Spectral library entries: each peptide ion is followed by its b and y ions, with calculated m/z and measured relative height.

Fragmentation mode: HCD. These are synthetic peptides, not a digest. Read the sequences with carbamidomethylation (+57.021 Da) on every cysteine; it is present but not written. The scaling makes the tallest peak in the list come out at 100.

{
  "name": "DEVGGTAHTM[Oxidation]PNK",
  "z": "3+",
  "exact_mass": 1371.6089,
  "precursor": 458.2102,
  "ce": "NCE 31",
  "mz": [147.113, 245.077, 358.208, 372.179, 458.221, 486.732, 515.243, 564.777, 606.292, 743.350],
  "intensity": [24.8, 99.0, 14.2, 16.2, 56.6, 17.2, 100.0, 63.2, 29.6, 20.6],
  "ann": ["y(1)", "b(2)", "y(3)", "y(6)^2", "y(8)^2", "y(9)^2", "y(10)^2", "y(11)^2", "y(5)", "y(6)"]
}

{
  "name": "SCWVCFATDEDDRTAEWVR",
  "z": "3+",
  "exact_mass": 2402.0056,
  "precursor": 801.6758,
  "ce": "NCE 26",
  "mz": [175.119, 248.070, 434.149, 459.251, 460.267, 516.765, 533.218, 574.278, 638.799, 696.313, 746.837, 782.355, 855.890, 917.495, 935.905, 985.439, 1032.522, 1078.479],
  "intensity": [3.5, 25.3, 15.1, 1.9, 1.7, 3.8, 5.1, 2.2, 4.9, 3.9, 8.0, 16.7, 30.1, 1.7, 100.0, 58.7, 1.6, 57.7],
  "ann": ["y(1)", "b(2)", "b(3)", "y(7)^2", "y(3)", "y(8)^2", "b(4)", "y(9)^2", "y(10)^2", "y(11)^2", "y(12)^2", "y(13)^2", "y(14)^2", "y(7)", "y(15)^2", "y(16)^2", "y(8)", "y(17)^2"]
}

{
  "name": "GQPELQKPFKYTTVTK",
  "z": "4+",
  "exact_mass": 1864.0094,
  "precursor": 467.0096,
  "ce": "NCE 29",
  "mz": [147.113, 186.087, 248.160, 347.229, 356.697, 362.206, 404.904, 420.745, 448.277, 485.285, 494.279, 528.299, 542.805, 549.324, 560.650, 606.853, 658.854, 670.882, 709.377, 712.388, 727.424, 791.946, 840.472, 840.483, 987.551, 1084.604, 1212.699],
  "intensity": [4.8, 17.2, 5.5, 1.1, 0.3, 0.8, 0.2, 4.7, 1.4, 2.7, 0.5, 0.5, 5.6, 3.9, 100.0, 3.2, 0.6, 2.1, 0.4, 5.5, 16.8, 11.4, 2.2, 2.2, 0.7, 3.8, 0.5],
  "ann": ["y(1)", "b(2)", "y(2)", "y(3)", "y(6)^2", "y(9)^3", "y(10)^3", "y(7)^2", "y(4)", "y(12)^3", "y(8)^2", "y(13)^3", "y(9)^2", "y(5)", "y(14)^3", "y(10)^2", "b(11)^2", "y(11)^2", "b(12)^2", "y(6)", "y(12)^2", "y(13)^2", "y(14)^2", "y(7)", "y(8)", "y(9)", "y(10)"]
}

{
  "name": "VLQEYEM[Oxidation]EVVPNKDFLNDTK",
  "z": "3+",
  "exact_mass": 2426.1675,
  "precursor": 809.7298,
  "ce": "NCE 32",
  "mz": [147.113, 213.160, 248.160, 341.218, 363.187, 470.261, 477.230, 590.314, 596.304, 645.838, 737.383, 759.894, 833.411, 852.410, 897.933, 979.464, 1043.985, 1094.548, 1108.015, 1191.600, 1290.669, 1389.737],
  "intensity": [9.8, 36.6, 42.3, 17.1, 3.4, 3.2, 14.3, 10.7, 46.9, 5.6, 23.9, 4.4, 5.0, 14.1, 3.7, 14.3, 12.6, 3.5, 9.6, 100.0, 19.0, 5.2],
  "ann": ["y(1)", "b(2)", "y(2)", "b(3)", "y(3)", "b(4)", "y(4)", "y(5)", "y(10)^2", "y(11)^2", "y(6)", "y(13)^2", "y(14)^2", "y(7)", "y(15)^2", "y(16)^2", "y(17)^2", "y(9)", "y(18)^2", "y(10)", "y(11)", "y(12)"]
}

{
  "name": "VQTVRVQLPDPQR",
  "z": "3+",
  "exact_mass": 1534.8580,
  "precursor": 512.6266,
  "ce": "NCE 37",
  "mz": [175.119, 228.134, 303.178, 306.659, 400.230, 515.257, 584.352, 612.310, 654.873, 718.902, 725.394, 811.478, 853.453],
  "intensity": [40.0, 9.2, 2.5, 3.0, 100.0, 3.1, 7.1, 17.5, 14.6, 5.5, 3.3, 7.8, 3.4],
  "ann": ["y(1)", "b(2)", "y(2)", "y(5)^2", "y(3)", "y(4)", "b(5)", "y(5)", "y(11)^2", "y(12)^2", "y(6)", "b(7)", "y(7)"]
}

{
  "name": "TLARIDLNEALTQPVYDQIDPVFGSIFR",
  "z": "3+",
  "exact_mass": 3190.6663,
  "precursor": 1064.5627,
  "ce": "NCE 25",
  "mz": [175.119, 215.139, 286.176, 322.187, 435.271, 442.277, 449.261, 461.761, 513.783, 522.303, 549.301, 555.361, 579.325, 605.843, 639.846, 656.367, 670.388, 720.396, 726.393, 768.923, 778.891, 783.472, 818.457, 825.462, 876.951, 897.515, 922.515, 940.981, 957.502, 991.505, 1021.531, 1026.558, 1037.542, 1078.073, 1097.595, 1150.625, 1210.679, 1261.650, 1278.684, 1311.727, 1375.705, 1393.711, 1439.785, 1556.774, 1635.906, 1655.843, 1752.896, 1798.970],
  "intensity": [8.3, 7.8, 1.9, 12.2, 5.7, 3.6, 2.6, 6.0, 29.9, 5.9, 33.9, 3.5, 29.3, 12.3, 2.2, 22.4, 8.9, 8.0, 28.4, 5.3, 3.2, 9.8, 2.4, 2.4, 32.2, 8.5, 100.0, 2.5, 1.0, 1.8, 2.3, 20.0, 75.8, 3.1, 42.5, 23.6, 32.1, 4.2, 11.6, 16.7, 1.0, 19.9, 58.3, 15.3, 6.1, 2.3, 24.9, 1.6],
  "ann": ["y(1)", "b(2)", "b(3)", "y(2)", "y(3)", "b(4)", "b(8)^2", "y(8)^2", "b(9)^2", "y(4)", "b(10)^2", "b(5)", "y(5)", "b(11)^2", "y(11)^2", "b(12)^2", "b(6)", "b(13)^2", "y(6)", "b(14)^2", "y(13)^2", "b(7)", "b(15)^2", "y(7)", "y(15)^2", "b(8)", "y(8)", "y(16)^2", "b(17)^2", "y(17)^2", "b(18)^2", "b(9)", "y(9)", "b(19)^2", "b(10)", "y(10)", "b(11)", "y(22)^2", "y(11)", "b(12)", "y(24)^2", "y(12)", "b(13)", "y(13)", "b(15)", "y(14)", "y(15)", "b(16)"]
}

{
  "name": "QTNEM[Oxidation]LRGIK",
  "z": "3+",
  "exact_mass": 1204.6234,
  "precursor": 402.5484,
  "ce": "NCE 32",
  "mz": [130.602, 147.113, 230.114, 237.163, 260.197, 293.705, 317.218, 367.223, 431.744, 473.319, 473.724, 488.766, 530.266, 539.290, 586.404, 733.439, 862.482],
  "intensity": [0.6, 100.0, 5.1, 10.4, 6.4, 26.9, 16.9, 25.2, 29.2, 15.7, 3.2, 38.2, 9.1, 10.3, 24.8, 10.6, 5.6],
  "ann": ["y(2)^2", "y(1)", "b(2)", "y(4)^2", "y(2)", "y(5)^2", "y(3)", "y(6)^2", "y(7)^2", "y(4)", "b(8)^2", "y(8)^2", "b(9)^2", "y(9)^2", "y(5)", "y(6)", "y(7)"]
}

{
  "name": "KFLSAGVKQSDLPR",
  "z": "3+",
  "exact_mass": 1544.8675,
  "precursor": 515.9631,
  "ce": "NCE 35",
  "mz": [175.119, 272.172, 276.171, 358.190, 385.256, 389.255, 416.258, 422.238, 471.772, 480.287, 500.283, 535.801, 547.324, 579.317, 581.317, 587.315, 604.345, 635.859, 686.385, 703.414, 709.394, 715.373, 831.509, 843.468, 942.537, 999.558, 1070.595, 1157.627],
  "intensity": [16.6, 35.0, 10.6, 2.9, 81.1, 8.7, 1.9, 27.4, 8.7, 3.6, 36.2, 19.2, 6.5, 72.4, 3.2, 91.4, 11.6, 78.1, 6.0, 22.8, 73.5, 100.0, 10.0, 46.5, 6.9, 19.0, 8.7, 17.3],
  "ann": ["y(1)", "y(2)", "b(2)", "y(6)^2", "y(3)", "b(3)", "b(8)^2", "y(7)^2", "y(8)^2", "b(9)^2", "y(4)", "y(10)^2", "b(5)", "y(11)^2", "b(11)^2", "y(5)", "b(6)", "y(12)^2", "b(13)^2", "b(7)", "y(13)^2", "y(6)", "b(8)", "y(7)", "y(8)", "y(9)", "y(10)", "y(11)"]
}